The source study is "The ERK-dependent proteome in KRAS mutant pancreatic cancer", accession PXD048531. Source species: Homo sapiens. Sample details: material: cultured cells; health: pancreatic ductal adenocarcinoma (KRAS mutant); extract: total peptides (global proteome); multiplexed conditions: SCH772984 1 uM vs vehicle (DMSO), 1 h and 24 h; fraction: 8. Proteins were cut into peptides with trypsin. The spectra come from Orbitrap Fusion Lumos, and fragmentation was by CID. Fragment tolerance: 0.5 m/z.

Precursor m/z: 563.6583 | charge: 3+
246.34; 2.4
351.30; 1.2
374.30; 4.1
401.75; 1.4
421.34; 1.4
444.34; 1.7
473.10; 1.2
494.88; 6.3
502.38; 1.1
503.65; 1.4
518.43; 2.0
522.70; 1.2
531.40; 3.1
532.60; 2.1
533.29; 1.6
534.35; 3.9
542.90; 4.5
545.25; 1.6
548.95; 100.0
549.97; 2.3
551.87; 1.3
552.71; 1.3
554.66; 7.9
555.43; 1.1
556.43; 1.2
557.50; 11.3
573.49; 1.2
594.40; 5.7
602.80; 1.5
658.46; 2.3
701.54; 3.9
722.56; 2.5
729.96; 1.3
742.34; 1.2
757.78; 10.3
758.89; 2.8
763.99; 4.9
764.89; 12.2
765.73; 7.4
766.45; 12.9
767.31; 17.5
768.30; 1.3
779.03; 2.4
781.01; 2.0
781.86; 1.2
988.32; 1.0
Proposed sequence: (tmtpro)-LLAVTGEQAQQAR (90%)
PTMs: a TMTpro tag on the N-terminus
Formula: C66[13C]7H126N20[15N]2O23
Calculated mass: 1687.9542 Da
Error: -0.7 ppm
Intensity explained: 11%
Backbone bonds with an ion: 5 of 12
Protein match: Alanine--tRNA ligase, mitochondrial (AARS2, Q5JTZ9)
Position in protein: 778-790
Precursor neutral mass: 1687.953 Da
Order not fixed by the main ion series: L1-L2, A3-A9
Ion assignments:
| m/z | ion |
|---|---|
| 246.34 | y2 |
| 374.30 | y3 |
| 531.40 | b2 |
| 594.40 | b9^2 |
| 658.46 | b10^2 |
| 722.56 | b11^2 |
| 757.78 | b12^2 |